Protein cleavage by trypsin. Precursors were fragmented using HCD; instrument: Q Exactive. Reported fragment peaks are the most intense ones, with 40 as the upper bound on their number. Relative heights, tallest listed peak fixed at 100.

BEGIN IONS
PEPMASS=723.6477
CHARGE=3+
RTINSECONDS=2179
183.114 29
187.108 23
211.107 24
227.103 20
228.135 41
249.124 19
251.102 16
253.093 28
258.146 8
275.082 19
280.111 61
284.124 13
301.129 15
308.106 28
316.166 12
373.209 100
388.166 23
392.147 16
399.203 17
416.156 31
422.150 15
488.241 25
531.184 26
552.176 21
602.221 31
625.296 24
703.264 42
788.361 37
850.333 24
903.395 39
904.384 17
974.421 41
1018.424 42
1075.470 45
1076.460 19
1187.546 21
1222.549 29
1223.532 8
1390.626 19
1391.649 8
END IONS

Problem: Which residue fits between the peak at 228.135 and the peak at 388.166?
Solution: Gap: 160.031 | Match: cysteine (C) with carbamidomethylation | Residue mass: 160.031

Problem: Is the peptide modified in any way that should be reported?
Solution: Yes. Modification list: carbamidomethylation on C3.

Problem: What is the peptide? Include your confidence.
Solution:
- INC(+57.02)FEDPAFTADYHDPEK (99%)

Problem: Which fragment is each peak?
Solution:
ion	m/z
y3^2+	187.108
b2-NH3	211.107
int. PE	227.103
b2	228.135
int. FT	249.124
int. HD	253.093
y2-H2O	258.146
int. NC(+57.02)	275.082
int. C(+57.02)F-CO	280.111
int. DPA	284.124
int. YH	301.129
int. C(+57.02)F	308.106
int. PAF	316.166
y3	373.209
b3	388.166
int. FED	392.147
int. DYH	416.156
int. NC(+57.02)F	422.150
y4	488.241
int. DYHD	531.184
int. C(+57.02)FED	552.176
y5	625.296
y6	788.361
y7	903.395
y8	974.421
y9	1075.470
b9-H2O	1076.460
y10	1222.549
y12	1390.626

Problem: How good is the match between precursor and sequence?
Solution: The calculated m/z comes out at 723.6458, for an error of +2.6 ppm.